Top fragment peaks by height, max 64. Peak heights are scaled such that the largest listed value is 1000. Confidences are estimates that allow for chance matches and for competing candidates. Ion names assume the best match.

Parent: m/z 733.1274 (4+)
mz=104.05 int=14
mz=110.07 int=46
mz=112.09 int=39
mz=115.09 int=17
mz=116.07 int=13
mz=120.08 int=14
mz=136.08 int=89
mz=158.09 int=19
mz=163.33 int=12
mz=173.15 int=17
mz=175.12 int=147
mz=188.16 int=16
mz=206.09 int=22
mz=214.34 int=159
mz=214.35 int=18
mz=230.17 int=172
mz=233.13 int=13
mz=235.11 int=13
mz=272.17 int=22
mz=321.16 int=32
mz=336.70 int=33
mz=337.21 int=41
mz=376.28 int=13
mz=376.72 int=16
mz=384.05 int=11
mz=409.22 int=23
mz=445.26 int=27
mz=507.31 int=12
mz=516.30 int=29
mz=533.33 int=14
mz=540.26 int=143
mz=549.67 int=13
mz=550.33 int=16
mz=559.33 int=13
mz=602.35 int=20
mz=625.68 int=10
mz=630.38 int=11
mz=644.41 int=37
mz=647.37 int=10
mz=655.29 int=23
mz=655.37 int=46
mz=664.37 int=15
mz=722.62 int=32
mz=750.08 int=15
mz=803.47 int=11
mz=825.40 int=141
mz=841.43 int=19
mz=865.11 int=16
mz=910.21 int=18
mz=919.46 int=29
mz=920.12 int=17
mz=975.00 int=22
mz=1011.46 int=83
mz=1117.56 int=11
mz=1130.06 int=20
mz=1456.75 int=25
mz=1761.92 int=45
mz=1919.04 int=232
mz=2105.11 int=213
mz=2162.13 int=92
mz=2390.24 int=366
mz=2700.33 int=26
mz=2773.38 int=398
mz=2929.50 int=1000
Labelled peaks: 175.12 -> y1, 409.22 -> y3, 540.26 -> y4, 655.29 -> y5, 825.40 -> y7, 1011.46 -> y9, 445.26 -> b3, 516.30 -> b4, 336.70 -> b5++, 1919.04 -> b15, 2105.11 -> b17, 2162.13 -> b18, 2390.24 -> b20, 158.09 -> y1-NH3, 321.16 -> y2-NH3, 655.37 -> b5-NH3, 376.72 -> b6-NH3++, 2929.50 -> parent, 235.11 -> int(AY), 104.05 -> immonium M, 112.09 -> immonium R-NH3, 136.08 -> immonium Y, 230.17 -> tag ion
Match: [+229.1629]-GTGARPYTGK[+229.1629]VGAEDADGIDMAYR
Certainty: highly likely, 90%
Modified residues: a TMT 6/10/11-plex tag on the N-terminus and a TMT 6/10/11-plex tag on K10 | Bond coverage: 10 of 23 | Protein: Alanine--tRNA ligase, cytoplasmic (AARS1, P49588) | Order taken from the database: G1-G3, P6-D15, A16-D17, A22-Y23

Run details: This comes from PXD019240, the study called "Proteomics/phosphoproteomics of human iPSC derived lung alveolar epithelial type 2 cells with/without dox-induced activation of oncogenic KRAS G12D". The sample was obtained from Homo sapiens. Recorded for this sample: strain: iPSC line with NKX2-1 GFP and SFTPC tdTomato reporters; material: iPSC-derived alveolar epithelial type 2 cells; genotype: doxycycline-inducible KRAS G12D in AAVS1; extract: whole proteome; tmt mix: doxycycline vs vehicle. Cleaved with trypsin. These spectra were measured on Q Exactive HF-X. The peak lists were processed by MaxQuant, which moves fragments of known charge to their 1+ m/z.